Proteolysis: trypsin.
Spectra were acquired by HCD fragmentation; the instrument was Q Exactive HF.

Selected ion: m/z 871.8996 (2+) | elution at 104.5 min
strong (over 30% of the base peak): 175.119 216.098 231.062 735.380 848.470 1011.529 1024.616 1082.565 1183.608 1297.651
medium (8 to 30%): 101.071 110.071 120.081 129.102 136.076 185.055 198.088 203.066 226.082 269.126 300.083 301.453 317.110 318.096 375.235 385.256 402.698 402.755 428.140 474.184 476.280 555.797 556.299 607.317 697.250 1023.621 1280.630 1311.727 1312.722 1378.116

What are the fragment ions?
imm. Q = 101.071, imm. Y = 136.076, y1 = 175.119, internal SQ-H2O = 198.088, a2 = 203.066, internal SQ = 216.098, b2 = 231.062, b3-H2O = 300.083, b3 = 318.096, y3 = 375.235, b4-H2O = 428.140, y4 = 476.280, y5 = 607.317, y6 = 735.380, y7 = 848.470, y8 = 1011.529, y9 = 1082.565, y10 = 1183.608, y11-NH3 = 1280.630, y11 = 1297.651

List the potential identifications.
DDSQNTAYLQMTSLR (0.99)